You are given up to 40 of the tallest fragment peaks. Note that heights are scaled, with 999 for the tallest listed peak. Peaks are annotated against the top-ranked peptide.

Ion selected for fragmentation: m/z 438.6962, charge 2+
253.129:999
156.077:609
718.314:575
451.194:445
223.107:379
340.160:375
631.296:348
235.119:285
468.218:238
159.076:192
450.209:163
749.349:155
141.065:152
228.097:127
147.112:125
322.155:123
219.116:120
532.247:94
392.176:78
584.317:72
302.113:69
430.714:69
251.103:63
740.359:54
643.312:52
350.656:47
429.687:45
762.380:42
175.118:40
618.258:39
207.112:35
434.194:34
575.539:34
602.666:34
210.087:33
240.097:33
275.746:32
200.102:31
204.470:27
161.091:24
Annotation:
141.07	b2-H2O
156.08	y1
159.08	b2
223.11	int. SY-CO
228.10	b3-H2O
235.12	y2-H2O
251.10	int. SY
253.13	y2
322.16	y3-H2O
340.16	y3
350.66	y6-H2O(2+)
429.69	precursor-H2O(2+)
450.21	y4-H2O
451.19	y4-NH3
468.22	y4
718.31	y6
Ranking: {"GTSYQSPH": 0.99}
PTMs: none | Chemical formula: C37H53N11O14 | Theoretical neutral mass: 875.3773 Da | Mass error: +0.6 ppm | Share of listed intensity explained: 74% | Bonds covered: 5 of 7 | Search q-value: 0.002 | Species: Homo sapiens | Observed mass: 875.378 Da | Peptide ends: one end was not made by the enzyme | Residues the ladder does not order: G1-T2, S3-Y4

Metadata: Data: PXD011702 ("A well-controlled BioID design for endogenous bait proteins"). Organism of origin: Homo sapiens. Sample details: strain: HCT116; material: cells; treatment: doxorubicin and biotin; dose: doxorubicin 1 µM; biotin 50 µM; time: 24 h; medium: McCoy's 5A with dialyzed FBS; extract: streptavidin enrichment of biotinylated proteins. The peptides come from proteins digested with trypsin. Mass spectrometer used: Q Exactive. The peak lists were processed by MaxQuant, which moves fragments of known charge to their 1+ m/z.